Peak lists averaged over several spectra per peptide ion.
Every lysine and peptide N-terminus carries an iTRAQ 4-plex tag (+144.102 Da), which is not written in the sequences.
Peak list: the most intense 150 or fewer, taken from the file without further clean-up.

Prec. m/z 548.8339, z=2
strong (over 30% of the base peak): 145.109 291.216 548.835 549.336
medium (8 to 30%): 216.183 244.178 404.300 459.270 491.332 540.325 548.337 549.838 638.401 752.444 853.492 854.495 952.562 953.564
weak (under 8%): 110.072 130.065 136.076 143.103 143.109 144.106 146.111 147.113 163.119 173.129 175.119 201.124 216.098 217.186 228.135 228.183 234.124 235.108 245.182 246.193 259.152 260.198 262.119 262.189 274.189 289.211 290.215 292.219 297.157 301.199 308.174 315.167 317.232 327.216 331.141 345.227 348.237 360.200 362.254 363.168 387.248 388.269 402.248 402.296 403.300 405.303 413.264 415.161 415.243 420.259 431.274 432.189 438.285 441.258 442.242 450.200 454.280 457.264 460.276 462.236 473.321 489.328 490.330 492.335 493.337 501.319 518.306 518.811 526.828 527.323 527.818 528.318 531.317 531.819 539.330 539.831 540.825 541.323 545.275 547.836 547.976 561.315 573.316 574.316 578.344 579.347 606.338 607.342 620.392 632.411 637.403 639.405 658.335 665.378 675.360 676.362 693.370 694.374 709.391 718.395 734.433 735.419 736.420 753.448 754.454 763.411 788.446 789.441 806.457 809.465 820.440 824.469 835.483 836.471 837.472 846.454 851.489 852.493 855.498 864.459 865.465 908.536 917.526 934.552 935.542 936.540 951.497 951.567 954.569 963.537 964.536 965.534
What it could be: {"VTNFSLK": 0.99}
Modifications: only the fixed ones; Chemical formula: C45[13C]6H85N11[15N]2O13; Bond coverage: 6 of 6; Protein match: Proliferating cell nuclear antigen 1 (PCNA1, P61074); Position in protein: 111-117; Organism: Plasmodium falciparum; Residues the ladder does not order: none
Identified fragments: 548.835 is precursor++ | 549.336 is precursor++ isotope | 145.109 is cleaved tag | 291.216 is y1 | 853.492 is y6 | 491.332 is y3 | 404.300 is y2 | 638.401 is y4 | 540.325 is precursor-NH3++ | 854.495 is y6 isotope | 216.183 is a1 | 244.178 is b1 | 752.444 is y5 | 549.838 is precursor++ 2nd isotope | 459.270 is b3 | 539.831 is precursor-H2O++ | 606.338 is b4 | 540.825 is precursor-NH3++ isotope | 578.344 is a4 | 492.335 is y3 isotope | 675.360 is b5-H2O | 639.405 is y4 isotope | 753.448 is y5 isotope | 693.370 is b5 | 345.227 is b2 | 292.219 is y1 isotope | 216.098 is TN internal | 405.303 is y2 isotope | 836.471 is y6-NH3 | 835.483 is y6-H2O | 607.342 is b4 isotope | 788.446 is b6-H2O | 431.274 is a3 | 363.168 is TNF internal | 855.498 is y6 2nd isotope | 262.119 is NF internal | 473.321 is y3-H2O | 735.419 is y5-NH3 | 441.258 is b3-H2O | 620.392 is y4-H2O | 676.362 is b5-H2O isotope | 579.347 is a4 isotope | 460.276 is b3 isotope | 450.200 is TNFS internal | 245.182 is b1 isotope | 806.457 is b6 | 694.374 is b5 isotope | 234.124 is NF-CO internal | 146.111 is cleaved tag isotope | 837.472 is y6-NH3 isotope | 327.216 is b2-H2O | 217.186 is a1 isotope | 541.323 is precursor-NH3++ 2nd isotope | 442.242 is b3-NH3 | 736.420 is y5-NH3 isotope | 317.232 is a2 | 173.129 is SL-CO internal | 274.189 is y1-NH3 | 789.441 is b6-H2O isotope | 201.124 is SL internal | 665.378 is a5 | 462.236 is NFSL internal | 754.454 is y5 2nd isotope | 734.433 is y5-H2O | 235.108 is FS internal | 493.337 is y3 2nd isotope

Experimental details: Sample: Plasmodium falciparum. Dissociation method: HCD.